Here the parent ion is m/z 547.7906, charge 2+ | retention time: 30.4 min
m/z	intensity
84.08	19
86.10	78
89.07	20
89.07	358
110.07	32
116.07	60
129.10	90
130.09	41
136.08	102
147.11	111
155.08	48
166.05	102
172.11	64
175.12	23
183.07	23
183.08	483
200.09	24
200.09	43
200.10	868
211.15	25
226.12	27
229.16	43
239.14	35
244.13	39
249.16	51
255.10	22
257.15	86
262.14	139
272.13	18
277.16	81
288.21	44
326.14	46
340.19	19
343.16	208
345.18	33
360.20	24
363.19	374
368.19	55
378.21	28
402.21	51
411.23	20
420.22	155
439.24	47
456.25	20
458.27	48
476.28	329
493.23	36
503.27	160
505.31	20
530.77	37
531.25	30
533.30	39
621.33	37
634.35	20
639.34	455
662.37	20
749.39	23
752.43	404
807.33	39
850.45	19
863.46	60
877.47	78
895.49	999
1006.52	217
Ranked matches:
1) AQE(+14.02)LYLTDK | fairly high, 90%
Calculated monoisotopic mass: 1093.5655 Da
Precursor mass error: +1.0 ppm
Intensity explained: 83%
Cleavages seen: 7 of 8
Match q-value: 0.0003
Observed mass: 1093.567 Da
Order taken from the database: A1-Q2
Fragment assignments:
895.49,y7
200.10,b2
183.08,b2-17
639.34,y5
752.43,y6
363.19,y3
476.28,y4
1006.52,y8-17
343.16,b3
503.27,y8-18^2
420.22,internal E(+14.02)LY
262.14,y2
147.11,y1
136.08,immonium Y
129.10,y1-18
257.15,internal E(+14.02)L
277.16,internal LY
877.47,y7-18
86.10,immonium L/I
172.11,a2
249.16,internal LY-28
402.21,internal E(+14.02)LY-18
458.27,y4-18
439.24,y7-18^2
326.14,b3-17
229.16,internal E(+14.02)L-28
130.09,y1-17
533.30,internal E(+14.02)LYL
244.13,y2-18
621.33,y5-18
493.23,internal YLTD
239.14,internal E(+14.02)L-18
345.18,y3-18
378.21,internal YLT
360.20,internal YLT-18
456.25,b4
84.08,immonium K-17
272.13,internal QE(+14.02)

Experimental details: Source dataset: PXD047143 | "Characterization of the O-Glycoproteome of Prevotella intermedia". The sample material stems from Prevotella intermedia ATCC 25611 = DSM 20706. Cells lysed and fractionated; SDS-PAGE into 12 gel segments, in-gel trypsin digestion; Dionex UHPLC with Orbitrap Fusion Lumos, FAIMS, HCD/CID/ETD/EThcD. Experimental condition: strain: ATCC 25611. Proteolytic enzyme: trypsin. The mass spectrometer used for acquisition was Orbitrap Fusion Lumos.